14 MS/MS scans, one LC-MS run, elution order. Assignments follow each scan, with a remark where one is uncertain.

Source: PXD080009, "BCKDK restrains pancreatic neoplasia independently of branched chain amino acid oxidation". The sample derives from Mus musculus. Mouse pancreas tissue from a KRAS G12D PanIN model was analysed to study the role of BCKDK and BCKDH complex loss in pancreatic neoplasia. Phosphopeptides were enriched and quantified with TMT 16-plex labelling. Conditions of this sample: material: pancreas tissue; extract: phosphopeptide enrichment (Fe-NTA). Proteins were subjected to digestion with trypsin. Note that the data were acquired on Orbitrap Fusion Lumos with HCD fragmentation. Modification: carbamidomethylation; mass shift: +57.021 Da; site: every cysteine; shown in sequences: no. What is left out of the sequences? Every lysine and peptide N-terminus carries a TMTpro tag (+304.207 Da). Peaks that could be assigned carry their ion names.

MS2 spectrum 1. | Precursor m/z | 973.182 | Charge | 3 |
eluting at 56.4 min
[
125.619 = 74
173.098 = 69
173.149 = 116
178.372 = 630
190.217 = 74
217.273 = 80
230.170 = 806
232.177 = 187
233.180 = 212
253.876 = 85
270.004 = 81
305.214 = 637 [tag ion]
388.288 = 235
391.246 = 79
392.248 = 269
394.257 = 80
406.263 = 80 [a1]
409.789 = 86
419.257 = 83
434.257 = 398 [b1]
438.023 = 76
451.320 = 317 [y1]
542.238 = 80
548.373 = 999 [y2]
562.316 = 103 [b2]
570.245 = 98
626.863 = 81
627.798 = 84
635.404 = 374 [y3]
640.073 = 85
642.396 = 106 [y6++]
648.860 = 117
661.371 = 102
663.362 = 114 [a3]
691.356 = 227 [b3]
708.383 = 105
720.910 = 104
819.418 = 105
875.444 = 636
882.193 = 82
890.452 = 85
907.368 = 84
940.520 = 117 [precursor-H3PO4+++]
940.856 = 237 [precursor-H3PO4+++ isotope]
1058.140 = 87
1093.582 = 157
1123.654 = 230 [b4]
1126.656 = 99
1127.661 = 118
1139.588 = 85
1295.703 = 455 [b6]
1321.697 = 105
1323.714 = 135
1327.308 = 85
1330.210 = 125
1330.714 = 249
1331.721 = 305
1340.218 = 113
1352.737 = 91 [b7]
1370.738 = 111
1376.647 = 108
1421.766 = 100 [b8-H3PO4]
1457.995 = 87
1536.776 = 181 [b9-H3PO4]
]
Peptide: EQEKGDGS[+79.9663]DSKESPK (prob. 90%); alternatively EQEKGDGSDS[+79.9663]KESPK (prob. 5%)
From protein: La-related protein 1 (Larp1, Q6ZQ58)

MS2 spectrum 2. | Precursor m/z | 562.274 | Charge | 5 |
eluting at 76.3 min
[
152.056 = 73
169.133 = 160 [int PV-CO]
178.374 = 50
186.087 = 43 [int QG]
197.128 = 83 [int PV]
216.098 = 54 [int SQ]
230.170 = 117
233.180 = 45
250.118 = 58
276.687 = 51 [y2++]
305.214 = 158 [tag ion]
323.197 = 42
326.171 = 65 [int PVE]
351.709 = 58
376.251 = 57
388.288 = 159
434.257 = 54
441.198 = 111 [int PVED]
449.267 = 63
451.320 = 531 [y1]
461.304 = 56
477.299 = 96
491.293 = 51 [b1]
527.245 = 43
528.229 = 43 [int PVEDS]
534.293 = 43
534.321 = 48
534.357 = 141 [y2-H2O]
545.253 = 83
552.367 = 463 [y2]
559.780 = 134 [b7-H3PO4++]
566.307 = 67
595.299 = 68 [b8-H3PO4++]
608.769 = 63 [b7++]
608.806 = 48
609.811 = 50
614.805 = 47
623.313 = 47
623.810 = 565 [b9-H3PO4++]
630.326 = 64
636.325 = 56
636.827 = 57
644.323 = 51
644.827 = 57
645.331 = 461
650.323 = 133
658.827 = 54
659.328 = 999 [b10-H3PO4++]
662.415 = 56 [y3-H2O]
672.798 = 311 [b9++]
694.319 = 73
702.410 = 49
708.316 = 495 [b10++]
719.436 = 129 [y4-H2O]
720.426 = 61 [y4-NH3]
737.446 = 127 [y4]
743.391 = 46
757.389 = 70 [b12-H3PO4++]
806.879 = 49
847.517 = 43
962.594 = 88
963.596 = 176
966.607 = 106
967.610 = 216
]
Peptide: WAS[+79.9663]SREDAGAPVEDSQGQTK (prob. 60%); alternatively WASS[+79.9663]REDAGAPVEDSQGQTK (prob. 40%)
From protein: Secretogranin-1 (Chgb, P16014)

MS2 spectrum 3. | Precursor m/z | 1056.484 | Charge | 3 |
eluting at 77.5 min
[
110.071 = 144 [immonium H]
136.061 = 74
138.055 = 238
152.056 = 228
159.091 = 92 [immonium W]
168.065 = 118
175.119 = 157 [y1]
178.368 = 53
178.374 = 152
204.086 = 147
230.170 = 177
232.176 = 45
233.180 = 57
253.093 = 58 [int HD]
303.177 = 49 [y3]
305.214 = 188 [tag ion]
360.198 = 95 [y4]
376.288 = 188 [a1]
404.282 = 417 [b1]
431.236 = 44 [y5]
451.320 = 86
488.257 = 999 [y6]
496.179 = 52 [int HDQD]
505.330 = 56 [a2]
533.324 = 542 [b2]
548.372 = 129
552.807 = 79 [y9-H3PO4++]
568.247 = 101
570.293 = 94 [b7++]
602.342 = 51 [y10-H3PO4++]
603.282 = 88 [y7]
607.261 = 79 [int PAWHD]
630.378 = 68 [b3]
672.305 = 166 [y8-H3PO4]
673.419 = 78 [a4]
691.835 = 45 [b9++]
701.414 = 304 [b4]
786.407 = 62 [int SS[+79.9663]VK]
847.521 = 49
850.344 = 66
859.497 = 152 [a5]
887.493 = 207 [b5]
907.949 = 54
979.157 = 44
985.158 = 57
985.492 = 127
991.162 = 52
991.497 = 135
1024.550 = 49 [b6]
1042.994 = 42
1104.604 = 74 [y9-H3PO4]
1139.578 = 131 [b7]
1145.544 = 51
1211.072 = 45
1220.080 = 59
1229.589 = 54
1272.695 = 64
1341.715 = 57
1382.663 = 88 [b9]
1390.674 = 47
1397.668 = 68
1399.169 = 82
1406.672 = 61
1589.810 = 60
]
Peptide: VEPAWHDQDETSS[+79.9663]VKS[+79.9663]DGAGGAR (prob. 50%); alternatively VEPAWHDQDETS[+79.9663]SVKS[+79.9663]DGAGGAR (prob. 30%); alternatively VEPAWHDQDET[+79.9663]SSVKS[+79.9663]DGAGGAR (prob. 15%)
From protein: La-related protein 1 (Larp1, Q6ZQ58)

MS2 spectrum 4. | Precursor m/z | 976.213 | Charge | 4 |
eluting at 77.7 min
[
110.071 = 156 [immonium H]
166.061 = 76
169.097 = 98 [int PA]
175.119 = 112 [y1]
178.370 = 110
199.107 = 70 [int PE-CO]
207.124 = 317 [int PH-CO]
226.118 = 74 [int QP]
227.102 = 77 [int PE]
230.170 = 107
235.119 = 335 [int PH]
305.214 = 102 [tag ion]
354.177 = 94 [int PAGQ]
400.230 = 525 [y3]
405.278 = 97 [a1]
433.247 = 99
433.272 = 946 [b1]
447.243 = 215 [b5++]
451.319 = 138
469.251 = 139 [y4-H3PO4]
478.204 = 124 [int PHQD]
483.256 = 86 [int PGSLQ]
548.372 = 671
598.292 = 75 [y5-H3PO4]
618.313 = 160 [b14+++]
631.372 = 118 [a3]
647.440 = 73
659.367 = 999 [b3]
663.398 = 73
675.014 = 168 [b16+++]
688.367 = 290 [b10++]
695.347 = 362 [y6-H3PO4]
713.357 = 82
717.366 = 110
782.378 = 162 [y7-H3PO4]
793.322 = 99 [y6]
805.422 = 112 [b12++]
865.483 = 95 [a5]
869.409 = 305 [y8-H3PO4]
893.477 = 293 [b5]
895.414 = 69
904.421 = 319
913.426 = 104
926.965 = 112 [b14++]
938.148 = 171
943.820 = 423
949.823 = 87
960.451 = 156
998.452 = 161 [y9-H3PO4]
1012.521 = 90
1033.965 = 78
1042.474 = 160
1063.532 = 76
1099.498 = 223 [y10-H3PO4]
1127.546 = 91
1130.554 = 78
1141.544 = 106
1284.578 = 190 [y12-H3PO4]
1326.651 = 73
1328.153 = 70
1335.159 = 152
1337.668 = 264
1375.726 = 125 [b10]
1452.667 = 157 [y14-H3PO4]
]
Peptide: QPEPHPGSLQPHQDLGLESPAGQTESSPES[+79.9663]PQR (prob. 99%)
From protein: Coiled-coil domain-containing protein 86 (Ccdc86, Q9JJ89)

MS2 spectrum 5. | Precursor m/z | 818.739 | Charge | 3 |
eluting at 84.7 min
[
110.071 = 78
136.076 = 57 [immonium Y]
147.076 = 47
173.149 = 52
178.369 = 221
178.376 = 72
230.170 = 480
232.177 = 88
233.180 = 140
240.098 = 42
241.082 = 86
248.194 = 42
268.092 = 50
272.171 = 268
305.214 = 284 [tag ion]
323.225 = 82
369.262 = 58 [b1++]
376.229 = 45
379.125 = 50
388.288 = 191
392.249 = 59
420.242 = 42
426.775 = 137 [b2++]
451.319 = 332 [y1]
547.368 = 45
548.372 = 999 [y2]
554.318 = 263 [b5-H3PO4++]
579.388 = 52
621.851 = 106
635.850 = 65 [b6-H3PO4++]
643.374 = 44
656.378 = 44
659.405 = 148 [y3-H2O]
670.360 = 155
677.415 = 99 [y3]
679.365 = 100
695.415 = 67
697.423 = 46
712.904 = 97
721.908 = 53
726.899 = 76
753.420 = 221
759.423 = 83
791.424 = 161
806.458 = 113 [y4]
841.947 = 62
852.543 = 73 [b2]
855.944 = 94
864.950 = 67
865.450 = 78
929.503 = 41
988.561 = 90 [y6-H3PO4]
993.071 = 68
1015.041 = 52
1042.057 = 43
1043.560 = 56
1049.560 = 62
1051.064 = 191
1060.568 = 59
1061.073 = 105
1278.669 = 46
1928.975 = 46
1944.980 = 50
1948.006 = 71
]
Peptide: KDEGS[+79.9663]YS[+79.9663]LEEPK (prob. 98%)
From protein: Syndecan-1 (Sdc1, P18828)

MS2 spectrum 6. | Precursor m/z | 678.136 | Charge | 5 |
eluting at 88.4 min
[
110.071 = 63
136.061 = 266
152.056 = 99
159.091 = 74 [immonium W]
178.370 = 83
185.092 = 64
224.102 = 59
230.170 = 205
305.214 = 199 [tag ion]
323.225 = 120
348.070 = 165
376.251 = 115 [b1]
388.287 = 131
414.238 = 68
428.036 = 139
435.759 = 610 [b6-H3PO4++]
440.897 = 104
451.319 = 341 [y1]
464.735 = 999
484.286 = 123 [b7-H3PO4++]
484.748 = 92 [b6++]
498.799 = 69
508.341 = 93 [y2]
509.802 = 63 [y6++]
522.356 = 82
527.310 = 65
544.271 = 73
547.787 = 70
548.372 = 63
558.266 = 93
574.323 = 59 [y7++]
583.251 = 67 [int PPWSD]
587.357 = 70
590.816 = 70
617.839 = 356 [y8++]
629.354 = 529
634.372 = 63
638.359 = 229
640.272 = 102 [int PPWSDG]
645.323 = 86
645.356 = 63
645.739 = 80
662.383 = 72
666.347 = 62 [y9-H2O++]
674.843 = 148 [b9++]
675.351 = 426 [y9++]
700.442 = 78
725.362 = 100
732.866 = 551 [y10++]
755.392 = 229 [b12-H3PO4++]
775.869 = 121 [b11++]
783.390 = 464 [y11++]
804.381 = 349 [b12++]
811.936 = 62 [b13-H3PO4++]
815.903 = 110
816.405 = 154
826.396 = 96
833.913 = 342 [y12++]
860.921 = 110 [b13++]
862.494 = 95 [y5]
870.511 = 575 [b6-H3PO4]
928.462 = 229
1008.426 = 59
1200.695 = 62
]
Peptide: APTRGT[+79.9663]PPWSDGLTTDDSERPQEGK (prob. 80%); alternatively APT[+79.9663]RGTPPWSDGLTTDDSERPQEGK (prob. 15%)
From protein: Rab-like protein 6 (Rabl6, Q5U3K5)

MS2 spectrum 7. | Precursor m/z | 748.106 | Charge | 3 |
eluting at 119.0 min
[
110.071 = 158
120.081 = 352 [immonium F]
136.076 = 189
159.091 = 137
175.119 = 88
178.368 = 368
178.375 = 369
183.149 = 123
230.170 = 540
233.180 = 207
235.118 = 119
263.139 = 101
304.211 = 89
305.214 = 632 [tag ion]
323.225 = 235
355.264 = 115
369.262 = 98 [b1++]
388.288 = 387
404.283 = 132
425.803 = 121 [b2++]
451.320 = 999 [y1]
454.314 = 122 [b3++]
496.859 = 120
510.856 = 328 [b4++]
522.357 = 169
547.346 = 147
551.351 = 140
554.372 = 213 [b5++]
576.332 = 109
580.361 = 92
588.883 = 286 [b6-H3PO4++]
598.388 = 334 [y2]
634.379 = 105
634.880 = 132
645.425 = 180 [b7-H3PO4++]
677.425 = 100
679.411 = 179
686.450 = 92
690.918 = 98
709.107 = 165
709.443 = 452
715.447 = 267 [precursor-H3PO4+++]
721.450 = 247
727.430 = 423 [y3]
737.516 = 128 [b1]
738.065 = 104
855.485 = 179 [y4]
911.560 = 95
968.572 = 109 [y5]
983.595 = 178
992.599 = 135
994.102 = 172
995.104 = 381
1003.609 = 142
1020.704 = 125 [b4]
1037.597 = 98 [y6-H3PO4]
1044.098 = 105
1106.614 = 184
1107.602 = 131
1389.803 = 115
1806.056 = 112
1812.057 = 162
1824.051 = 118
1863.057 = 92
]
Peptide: KLGISS[+79.9663]LQEFK (prob. 98%)
From protein: Tumor protein D52 (Tpd52, Q62393)

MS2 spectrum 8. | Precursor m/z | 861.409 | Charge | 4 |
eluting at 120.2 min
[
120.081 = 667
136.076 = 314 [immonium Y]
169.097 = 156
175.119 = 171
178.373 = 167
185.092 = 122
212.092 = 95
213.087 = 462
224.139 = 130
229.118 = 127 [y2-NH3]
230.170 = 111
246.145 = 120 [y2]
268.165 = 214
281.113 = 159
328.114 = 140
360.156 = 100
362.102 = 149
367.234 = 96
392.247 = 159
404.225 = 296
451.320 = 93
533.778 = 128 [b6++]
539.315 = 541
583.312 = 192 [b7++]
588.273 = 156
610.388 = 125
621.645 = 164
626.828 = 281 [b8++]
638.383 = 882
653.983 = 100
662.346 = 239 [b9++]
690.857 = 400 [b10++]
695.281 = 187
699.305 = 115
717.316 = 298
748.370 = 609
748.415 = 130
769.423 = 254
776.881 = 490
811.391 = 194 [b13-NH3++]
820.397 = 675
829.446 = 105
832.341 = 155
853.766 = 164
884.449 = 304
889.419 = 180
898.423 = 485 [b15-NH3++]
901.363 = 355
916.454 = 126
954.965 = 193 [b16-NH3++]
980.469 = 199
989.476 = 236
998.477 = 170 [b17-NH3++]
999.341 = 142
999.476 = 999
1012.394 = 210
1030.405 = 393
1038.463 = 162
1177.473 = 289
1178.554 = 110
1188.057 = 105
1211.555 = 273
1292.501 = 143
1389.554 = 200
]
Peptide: RSPYEEVSAGNGSSSLSY[+79.9663]TNPAVVTTSANL (prob. 25%); alternatively RSPYEEVSAGNGSSSLS[+79.9663]YTNPAVVTTSANL (prob. 5%); alternatively none of these (prob. 70%)

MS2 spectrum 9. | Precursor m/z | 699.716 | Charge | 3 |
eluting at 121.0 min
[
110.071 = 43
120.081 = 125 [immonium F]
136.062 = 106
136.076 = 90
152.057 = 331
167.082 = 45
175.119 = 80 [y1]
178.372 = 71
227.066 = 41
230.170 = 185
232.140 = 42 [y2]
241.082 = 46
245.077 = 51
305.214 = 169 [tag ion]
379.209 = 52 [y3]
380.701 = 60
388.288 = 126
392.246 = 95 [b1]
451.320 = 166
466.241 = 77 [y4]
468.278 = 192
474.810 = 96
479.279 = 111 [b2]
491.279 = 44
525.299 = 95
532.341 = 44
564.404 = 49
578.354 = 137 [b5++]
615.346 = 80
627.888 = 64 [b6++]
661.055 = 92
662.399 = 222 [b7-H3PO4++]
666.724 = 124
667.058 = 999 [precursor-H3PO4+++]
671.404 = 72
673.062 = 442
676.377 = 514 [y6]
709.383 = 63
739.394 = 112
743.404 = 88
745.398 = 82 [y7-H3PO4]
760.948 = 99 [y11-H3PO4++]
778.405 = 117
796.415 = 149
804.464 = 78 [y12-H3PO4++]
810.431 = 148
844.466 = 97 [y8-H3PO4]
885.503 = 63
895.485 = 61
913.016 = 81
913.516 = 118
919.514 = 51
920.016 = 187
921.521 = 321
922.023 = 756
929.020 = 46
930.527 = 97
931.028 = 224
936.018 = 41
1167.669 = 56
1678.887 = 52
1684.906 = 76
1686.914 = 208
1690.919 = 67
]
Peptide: SSPFKVS[+79.9663]PLSFGR (prob. 99%)
From protein: Caveolae-associated protein 2 (Cavin2, Q63918)

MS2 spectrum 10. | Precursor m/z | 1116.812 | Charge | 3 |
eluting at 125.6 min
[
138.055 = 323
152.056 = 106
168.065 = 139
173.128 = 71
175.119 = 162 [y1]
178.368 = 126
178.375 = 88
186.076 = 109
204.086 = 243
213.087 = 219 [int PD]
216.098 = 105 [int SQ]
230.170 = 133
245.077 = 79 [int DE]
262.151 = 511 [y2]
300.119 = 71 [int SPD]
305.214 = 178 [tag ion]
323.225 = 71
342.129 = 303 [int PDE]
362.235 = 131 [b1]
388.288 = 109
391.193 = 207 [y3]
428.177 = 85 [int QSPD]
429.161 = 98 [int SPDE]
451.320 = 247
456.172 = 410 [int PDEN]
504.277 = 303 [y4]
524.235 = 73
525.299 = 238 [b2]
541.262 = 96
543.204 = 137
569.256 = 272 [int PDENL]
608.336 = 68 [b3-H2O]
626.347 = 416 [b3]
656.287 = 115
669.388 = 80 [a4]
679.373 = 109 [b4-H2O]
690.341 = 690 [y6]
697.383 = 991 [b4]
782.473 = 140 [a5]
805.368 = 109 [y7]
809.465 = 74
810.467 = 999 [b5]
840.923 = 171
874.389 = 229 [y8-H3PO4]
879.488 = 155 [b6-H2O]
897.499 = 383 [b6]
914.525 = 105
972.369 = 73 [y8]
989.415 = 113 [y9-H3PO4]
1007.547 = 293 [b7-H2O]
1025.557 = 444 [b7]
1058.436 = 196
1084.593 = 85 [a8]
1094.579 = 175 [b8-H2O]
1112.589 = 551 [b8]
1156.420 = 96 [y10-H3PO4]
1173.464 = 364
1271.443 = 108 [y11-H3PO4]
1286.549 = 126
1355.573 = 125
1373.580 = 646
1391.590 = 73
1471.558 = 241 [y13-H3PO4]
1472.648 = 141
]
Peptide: GYTALSQSPDENLVSLDS[+79.9663]DS[+79.9663]DGELESR (prob. 98%)
From protein: Protein FAM219B (Fam219b, Q14DQ1)

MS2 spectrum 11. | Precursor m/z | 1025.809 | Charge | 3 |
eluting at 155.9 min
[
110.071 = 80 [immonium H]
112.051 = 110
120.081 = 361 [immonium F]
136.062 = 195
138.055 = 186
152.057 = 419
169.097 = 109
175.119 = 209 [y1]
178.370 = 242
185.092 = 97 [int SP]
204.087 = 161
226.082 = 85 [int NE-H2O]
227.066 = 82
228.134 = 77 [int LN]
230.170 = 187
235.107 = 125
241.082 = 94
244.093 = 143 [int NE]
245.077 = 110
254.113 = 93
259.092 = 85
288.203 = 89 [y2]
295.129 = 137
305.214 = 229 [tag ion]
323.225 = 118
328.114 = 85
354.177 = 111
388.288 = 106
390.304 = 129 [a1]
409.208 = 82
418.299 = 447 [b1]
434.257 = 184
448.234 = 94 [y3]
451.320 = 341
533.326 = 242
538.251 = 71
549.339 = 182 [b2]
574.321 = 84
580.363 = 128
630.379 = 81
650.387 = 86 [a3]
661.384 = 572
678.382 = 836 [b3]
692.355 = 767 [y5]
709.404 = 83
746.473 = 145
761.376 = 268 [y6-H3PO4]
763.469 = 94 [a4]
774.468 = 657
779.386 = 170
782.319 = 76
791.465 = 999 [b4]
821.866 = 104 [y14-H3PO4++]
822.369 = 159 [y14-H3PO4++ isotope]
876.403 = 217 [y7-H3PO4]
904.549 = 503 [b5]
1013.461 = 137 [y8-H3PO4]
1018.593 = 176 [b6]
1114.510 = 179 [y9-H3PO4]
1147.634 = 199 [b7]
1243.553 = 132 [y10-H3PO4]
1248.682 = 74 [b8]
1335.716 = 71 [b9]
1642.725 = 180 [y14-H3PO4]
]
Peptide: LMELLNETSPSSQETHDS[+79.9663]PFCLR (prob. 99%)

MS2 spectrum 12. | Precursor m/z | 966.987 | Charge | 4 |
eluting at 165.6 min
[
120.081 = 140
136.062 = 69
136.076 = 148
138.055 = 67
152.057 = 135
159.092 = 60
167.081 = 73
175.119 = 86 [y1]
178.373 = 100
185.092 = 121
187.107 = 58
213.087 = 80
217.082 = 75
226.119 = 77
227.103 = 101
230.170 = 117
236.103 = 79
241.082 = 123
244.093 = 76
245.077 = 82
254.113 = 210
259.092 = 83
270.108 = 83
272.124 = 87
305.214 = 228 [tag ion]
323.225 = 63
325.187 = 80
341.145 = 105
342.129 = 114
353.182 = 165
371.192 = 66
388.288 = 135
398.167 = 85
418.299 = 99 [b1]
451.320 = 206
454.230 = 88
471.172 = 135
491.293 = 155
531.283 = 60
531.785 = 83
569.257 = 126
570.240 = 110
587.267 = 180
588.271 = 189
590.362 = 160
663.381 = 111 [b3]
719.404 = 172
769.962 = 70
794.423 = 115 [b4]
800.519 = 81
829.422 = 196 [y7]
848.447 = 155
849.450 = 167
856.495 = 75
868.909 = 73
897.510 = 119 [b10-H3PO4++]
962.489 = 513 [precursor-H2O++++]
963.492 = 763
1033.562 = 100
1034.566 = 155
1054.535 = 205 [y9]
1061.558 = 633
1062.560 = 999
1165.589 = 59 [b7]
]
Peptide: IMNMIEEIKT[+79.9663]PISTPVSGT[+79.9663]PQPSPMIER (prob. 35%); alternatively IMNMIEEIKT[+79.9663]PIST[+79.9663]PVSGTPQPSPMIER (prob. 20%); alternatively IMNMIEEIKT[+79.9663]PIS[+79.9663]TPVSGTPQPSPMIER (prob. 10%); alternatively IMNMIEEIKT[+79.9663]PISTPVS[+79.9663]GTPQPSPMIER (prob. 10%); alternatively none of these (prob. 25%)

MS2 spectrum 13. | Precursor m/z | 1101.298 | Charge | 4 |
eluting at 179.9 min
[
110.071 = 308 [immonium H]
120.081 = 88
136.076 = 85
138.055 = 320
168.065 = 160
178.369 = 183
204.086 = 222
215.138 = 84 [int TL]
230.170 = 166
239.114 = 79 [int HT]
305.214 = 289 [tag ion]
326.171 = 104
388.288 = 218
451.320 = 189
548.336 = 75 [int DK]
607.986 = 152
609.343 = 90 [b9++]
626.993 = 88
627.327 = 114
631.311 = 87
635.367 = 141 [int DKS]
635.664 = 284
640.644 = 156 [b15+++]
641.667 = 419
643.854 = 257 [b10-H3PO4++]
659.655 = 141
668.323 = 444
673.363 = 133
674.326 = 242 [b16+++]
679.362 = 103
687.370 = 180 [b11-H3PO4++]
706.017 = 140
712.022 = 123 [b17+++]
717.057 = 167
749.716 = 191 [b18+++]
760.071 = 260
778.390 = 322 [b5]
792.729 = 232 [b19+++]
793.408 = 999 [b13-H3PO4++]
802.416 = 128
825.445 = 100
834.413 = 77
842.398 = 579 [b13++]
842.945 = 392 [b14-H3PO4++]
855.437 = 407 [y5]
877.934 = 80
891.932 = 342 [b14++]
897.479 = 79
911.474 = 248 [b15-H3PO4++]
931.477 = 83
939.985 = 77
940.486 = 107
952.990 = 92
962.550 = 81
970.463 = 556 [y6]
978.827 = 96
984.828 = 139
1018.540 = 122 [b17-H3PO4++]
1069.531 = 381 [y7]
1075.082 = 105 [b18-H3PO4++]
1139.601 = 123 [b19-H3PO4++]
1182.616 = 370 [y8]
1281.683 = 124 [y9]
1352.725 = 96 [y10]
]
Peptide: GEATDLLRGS[+79.9663]SPDVHTLLEITEESDAVLVDKSDSD (prob. 60%); alternatively GEATDLLRGSS[+79.9663]PDVHTLLEITEESDAVLVDKSDSD (prob. 35%)
From protein: Caveolae-associated protein 1 (Cavin1, O54724)

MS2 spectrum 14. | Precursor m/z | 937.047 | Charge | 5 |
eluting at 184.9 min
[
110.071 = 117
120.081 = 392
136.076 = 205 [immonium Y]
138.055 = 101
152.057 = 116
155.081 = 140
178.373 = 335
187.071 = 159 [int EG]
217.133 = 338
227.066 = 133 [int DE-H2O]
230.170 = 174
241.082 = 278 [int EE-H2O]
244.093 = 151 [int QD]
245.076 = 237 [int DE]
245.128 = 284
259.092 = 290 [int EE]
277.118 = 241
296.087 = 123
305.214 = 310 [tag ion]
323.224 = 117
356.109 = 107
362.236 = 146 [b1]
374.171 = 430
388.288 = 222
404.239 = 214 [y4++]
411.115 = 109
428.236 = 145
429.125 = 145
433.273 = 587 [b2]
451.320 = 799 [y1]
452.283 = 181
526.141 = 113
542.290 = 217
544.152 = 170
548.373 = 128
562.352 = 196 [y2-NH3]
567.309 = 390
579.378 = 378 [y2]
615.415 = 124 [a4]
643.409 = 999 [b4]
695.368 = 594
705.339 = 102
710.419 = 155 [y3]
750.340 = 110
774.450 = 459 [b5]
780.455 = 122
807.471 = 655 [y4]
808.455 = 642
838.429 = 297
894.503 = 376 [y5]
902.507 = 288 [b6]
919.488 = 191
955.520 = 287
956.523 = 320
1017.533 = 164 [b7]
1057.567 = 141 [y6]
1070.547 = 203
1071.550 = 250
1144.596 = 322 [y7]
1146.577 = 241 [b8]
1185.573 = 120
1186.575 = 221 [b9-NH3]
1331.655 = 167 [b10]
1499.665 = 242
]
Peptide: GAPLMQDEGQES[+79.9663]LEEELDVLVLDDEGNQVSYSPMQK (prob. 85%); alternatively none of these (prob. 15%)
From protein: Catenin delta 1 (Ctnnd1, E9Q8Z8)